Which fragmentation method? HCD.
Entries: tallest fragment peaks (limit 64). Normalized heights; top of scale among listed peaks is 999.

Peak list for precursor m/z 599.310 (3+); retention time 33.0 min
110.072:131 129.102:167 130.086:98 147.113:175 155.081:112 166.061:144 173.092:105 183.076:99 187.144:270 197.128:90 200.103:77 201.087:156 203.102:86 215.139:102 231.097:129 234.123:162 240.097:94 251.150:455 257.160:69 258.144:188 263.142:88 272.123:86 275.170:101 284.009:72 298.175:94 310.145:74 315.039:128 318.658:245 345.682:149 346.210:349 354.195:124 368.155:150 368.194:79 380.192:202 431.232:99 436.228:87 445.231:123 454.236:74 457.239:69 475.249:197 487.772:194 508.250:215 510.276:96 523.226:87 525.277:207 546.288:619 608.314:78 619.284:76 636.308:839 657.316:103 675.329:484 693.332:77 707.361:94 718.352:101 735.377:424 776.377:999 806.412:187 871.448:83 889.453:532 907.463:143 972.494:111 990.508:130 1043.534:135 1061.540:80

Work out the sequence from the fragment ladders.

For precursor m/z 599.310 and charge 3+: neutral mass 1794.908 Da.

Reading the y ions from the C-terminus, with water plus a proton (19.018) as the start:
y1 147.113: +128.095 = K
y2 275.170: +128.057 = Q
y3 346.210: +71.040 = A
y4 475.249: +129.039 = E
y5 546.288: +71.039 = A
y6 675.329: +129.041 = E
y7 776.377: +101.048 = T
y8 889.453: +113.076 = L/I
y9 990.508: +101.055 = T
y10 1061.540: +71.032 = A
From the last y ion up to MH+: 734.38 = residues left unassigned

b series read N-terminus first; origin at a proton (1.007):
b2 251.150: +250.143 = maybe H + L/I; order not shown
b3 380.192: +129.042 = E
b4 508.250: +128.058 = Q
b5 636.308: +128.058 = Q
b6 735.377: +99.069 = V
b7 806.412: +71.035 = A
b8 907.463: +101.051 = T

Together the steps give [gap 250.143]EQQVATLTEAEAQK, with each open stretch written as its mass. Any L could be I.

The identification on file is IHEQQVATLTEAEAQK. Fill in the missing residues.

IH accounts for the 250.143 gap (calc. 250.143).
Peptide mass: 1794.911 Da (calculated).

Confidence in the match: near certain, 99%
Peaks accounted for: y(1) = 147.113, y(2) = 275.170, y(3) = 346.210, y(4) = 475.249, y(5) = 546.288, y(6) = 675.329, y(7) = 776.377, y(8) = 889.453, y(8)++ = 445.231, y(9) = 990.508, y(10) = 1061.540, b(2) = 251.150, b(3) = 380.192, b(4) = 508.250, b(5) = 636.308, b(5)++ = 318.658, b(6) = 735.377, b(6)++ = 368.194, b(7) = 806.412, b(8) = 907.463, b(8)++ = 454.236, y(1)-H2O = 129.102, y(1)-NH3 = 130.086, y(2)-H2O = 257.160, y(2)-NH3 = 258.144, y(4)-H2O = 457.239, y(6)-H2O = 657.316, y(8)-H2O = 871.448, y(8)-H2O++ = 436.228, y(9)-H2O = 972.494, y(10)-H2O = 1043.534, b(5)-NH3 = 619.284, b(5)-NH3++ = 310.145, b(6)-NH3 = 718.352, a(5) = 608.314, internal-AT-H2O = 155.081, internal-AT = 173.092, internal-EA-H2O = 183.076, internal-TL-CO = 187.144, internal-TL-H2O = 197.128, internal-AQ = 200.103, internal-EA = 201.087, internal-TE-CO = 203.102, internal-TL = 215.139, internal-TE = 231.097, internal-AEA = 272.123, internal-HEQQ = 523.226, H immonium = 110.072